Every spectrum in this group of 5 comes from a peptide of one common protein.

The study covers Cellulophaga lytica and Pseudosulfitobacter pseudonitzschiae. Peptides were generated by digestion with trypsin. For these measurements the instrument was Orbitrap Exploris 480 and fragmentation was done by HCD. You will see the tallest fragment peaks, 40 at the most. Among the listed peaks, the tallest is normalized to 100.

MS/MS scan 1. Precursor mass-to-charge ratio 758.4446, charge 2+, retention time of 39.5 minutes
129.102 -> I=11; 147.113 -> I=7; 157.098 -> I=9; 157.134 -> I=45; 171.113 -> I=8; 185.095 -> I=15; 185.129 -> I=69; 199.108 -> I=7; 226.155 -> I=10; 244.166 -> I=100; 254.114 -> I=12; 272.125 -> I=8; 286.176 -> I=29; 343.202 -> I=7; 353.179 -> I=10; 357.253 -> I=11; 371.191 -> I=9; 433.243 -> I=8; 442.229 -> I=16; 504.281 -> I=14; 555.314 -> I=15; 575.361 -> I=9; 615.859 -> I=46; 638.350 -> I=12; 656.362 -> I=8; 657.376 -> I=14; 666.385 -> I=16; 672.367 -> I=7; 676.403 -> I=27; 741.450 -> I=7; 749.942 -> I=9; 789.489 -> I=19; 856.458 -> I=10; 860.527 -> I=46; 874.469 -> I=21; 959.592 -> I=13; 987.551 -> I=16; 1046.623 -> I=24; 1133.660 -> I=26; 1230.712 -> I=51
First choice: ALTPSSVAITFAIPK
Match confidence: almost certain, 99%
Ion assignments:
y1+ +K	147.113
y2+ +P	244.166
y3+ +I	357.253
y5+ +FA	575.361
y6+ +T	676.403
y7+ +I	789.489
y8+ +A	860.527
y9+ +V	959.592
y10+ +S	1046.623
y11+ +S	1133.660
y12+ +P	1230.712
y12++	615.859
y13++ +T	666.385
b2+ +AL	185.129
b3+ +T	286.176
b7+	656.362
y1-H2O+	129.102
y2-H2O+	226.155
y13-H2O++	657.376
b7-H2O+	638.350
a2+	157.134
int. VA	171.113
int. TP	199.108
int. PSS-H2O	254.114
int. PSS	272.125
int. PSSV	371.191
int. AITF	433.243
int. PSSVA	442.229
int. PSSVAI	555.314

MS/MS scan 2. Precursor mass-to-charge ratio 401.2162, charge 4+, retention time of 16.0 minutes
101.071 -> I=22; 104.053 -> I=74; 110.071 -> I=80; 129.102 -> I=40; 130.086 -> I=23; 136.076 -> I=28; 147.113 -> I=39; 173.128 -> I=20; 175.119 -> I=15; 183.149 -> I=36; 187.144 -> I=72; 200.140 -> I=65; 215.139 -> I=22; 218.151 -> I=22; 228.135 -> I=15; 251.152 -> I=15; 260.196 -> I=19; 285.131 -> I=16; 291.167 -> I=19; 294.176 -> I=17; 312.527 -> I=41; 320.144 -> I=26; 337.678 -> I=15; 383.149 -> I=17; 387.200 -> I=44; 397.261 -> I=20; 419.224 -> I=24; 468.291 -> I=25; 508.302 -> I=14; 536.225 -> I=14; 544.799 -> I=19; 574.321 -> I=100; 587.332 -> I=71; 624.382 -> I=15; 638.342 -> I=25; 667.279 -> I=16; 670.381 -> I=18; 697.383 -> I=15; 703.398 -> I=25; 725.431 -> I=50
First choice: MNHFHPLTVQHIK
Match confidence: almost certain, 99%
Ion assignments:
y1+ +K	147.113
y2+ +I	260.196
y5+ +VQH	624.382
y6+ +T	725.431
y8++ +PL	468.291
y8+++	312.527
b3+ +MNH	383.149
b5+ +FH	667.279
y1-H2O+	129.102
y1-NH3+	130.086
Imm-Q	101.071
Imm-M	104.053
Imm-H	110.071

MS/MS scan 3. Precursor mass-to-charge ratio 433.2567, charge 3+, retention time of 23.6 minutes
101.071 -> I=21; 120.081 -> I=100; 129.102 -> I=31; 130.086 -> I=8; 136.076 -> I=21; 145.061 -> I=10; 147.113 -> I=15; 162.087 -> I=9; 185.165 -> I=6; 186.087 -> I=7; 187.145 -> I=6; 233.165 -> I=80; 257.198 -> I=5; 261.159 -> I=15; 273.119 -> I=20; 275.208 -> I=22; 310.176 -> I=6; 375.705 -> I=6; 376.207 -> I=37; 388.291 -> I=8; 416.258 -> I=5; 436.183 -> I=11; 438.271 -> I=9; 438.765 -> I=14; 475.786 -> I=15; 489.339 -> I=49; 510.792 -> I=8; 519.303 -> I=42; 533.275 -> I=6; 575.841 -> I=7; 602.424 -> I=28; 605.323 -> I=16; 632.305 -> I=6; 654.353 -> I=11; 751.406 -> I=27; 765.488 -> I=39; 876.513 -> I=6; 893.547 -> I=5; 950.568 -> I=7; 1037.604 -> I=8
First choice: FISGQYITIKK
Match confidence: almost certain, 99%
Ion assignments:
y1+ +K	147.113
y2+ +K	275.208
y3+ +I	388.291
y4+ +T	489.339
y5+ +I	602.424
y6+ +Y	765.488
y7+ +Q	893.547
y8+ +G	950.568
y8++	475.786
y9+ +S	1037.604
y9++	519.303
y10++ +I	575.841
b2+ +FI	261.159
b5+ +SGQ	533.275
y1-H2O+	129.102
y1-NH3+	130.086
y2-H2O+	257.198
y7-NH3+	876.513
y7-H2O++	438.271
y7-NH3++	438.765
y9-NH3++	510.792
a2+	233.165
int. SG	145.061
int. GQ	186.087
int. SGQ	273.119
int. SGQY	436.183
Imm-Q	101.071
Imm-F	120.081
Imm-Y	136.076

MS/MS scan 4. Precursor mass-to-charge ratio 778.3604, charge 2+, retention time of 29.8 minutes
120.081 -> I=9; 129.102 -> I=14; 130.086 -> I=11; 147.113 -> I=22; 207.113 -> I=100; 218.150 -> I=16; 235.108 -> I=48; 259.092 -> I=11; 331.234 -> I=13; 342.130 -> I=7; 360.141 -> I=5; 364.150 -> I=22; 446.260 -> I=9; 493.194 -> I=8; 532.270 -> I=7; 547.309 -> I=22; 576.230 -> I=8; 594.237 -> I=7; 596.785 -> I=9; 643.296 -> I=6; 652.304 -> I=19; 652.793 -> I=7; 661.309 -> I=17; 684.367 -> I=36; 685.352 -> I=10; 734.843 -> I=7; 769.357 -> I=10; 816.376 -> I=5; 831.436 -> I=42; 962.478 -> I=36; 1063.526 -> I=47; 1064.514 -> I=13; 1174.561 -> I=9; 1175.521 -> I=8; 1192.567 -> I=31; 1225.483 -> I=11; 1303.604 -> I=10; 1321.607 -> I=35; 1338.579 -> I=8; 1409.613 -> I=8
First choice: SFEETMFHTDLAK
Match confidence: almost certain, 99%
Ion assignments:
y1+ +K	147.113
y2+ +A	218.150
y3+ +L	331.234
y4+ +D	446.260
y5+ +T	547.309
y6+ +H	684.367
y7+ +F	831.436
y8+ +M	962.478
y9+ +T	1063.526
y9++	532.270
y10+ +E	1192.567
y10++	596.785
y11+ +E	1321.607
y11++	661.309
y12++ +F	734.843
b2+ +SF	235.108
b3+ +E	364.150
b4+ +E	493.194
b5+ +T	594.237
b10+	1225.483
b11+ +L	1338.579
b12+ +A	1409.613
y1-H2O+	129.102
y1-NH3+	130.086
y10-H2O+	1174.561
y11-H2O+	1303.604
y11-H2O++	652.304
y11-NH3++	652.793
b5-H2O+	576.230
a2+	207.113
precursor-H2O++	769.357
int. EE	259.092
int. EET-H2O	342.130
int. EET	360.141
Imm-F	120.081

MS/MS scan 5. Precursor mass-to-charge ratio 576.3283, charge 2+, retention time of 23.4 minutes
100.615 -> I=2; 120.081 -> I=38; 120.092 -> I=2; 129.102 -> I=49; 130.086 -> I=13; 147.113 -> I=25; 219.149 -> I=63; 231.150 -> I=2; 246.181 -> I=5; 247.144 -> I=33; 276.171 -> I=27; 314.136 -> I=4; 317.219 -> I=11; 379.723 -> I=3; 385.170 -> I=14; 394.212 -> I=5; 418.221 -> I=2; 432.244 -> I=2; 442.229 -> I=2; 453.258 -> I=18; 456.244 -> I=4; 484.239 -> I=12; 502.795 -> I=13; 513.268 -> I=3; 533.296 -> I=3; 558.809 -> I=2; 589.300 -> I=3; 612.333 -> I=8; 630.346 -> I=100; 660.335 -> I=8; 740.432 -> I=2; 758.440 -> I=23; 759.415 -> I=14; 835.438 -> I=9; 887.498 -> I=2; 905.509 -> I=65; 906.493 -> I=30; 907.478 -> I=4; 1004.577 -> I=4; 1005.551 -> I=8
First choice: FVFKPTDAVK
Match confidence: almost certain, 99%
Ion assignments:
y1+ +K	147.113
y2+ +V	246.181
y3+ +A	317.219
y4+ +D	432.244
y5+ +T	533.296
y6+ +P	630.346
y7+ +K	758.440
y7++	379.723
y8+ +F	905.509
y8++	453.258
y9+ +V	1004.577
y9++	502.795
b2+ +FV	247.144
b3+ +F	394.212
b7+	835.438
b7++	418.221
b9+ +AV	1005.551
y1-H2O+	129.102
y1-NH3+	130.086
y6-H2O+	612.333
y7-H2O+	740.432
y8-H2O+	887.498
a2+	219.149
int. FK	276.171
int. PTD	314.136
int. PTDA	385.170
int. KPTD	442.229
int. PTDAV	484.239
Imm-F	120.081

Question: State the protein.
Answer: Nitric oxide dioxygenase (Celly_1376, F0RHT9, Cellulophaga lytica).

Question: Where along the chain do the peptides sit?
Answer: MNHFHPLTVQHIK (1-13), ALTPSSVAITFAIPK (14-28), FISGQYITIKK (36-46), FVFKPTDAVK (103-112), SFEETMFHTDLAK (150-162).

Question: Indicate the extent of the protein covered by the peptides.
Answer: 62 of its 349 residues (18%).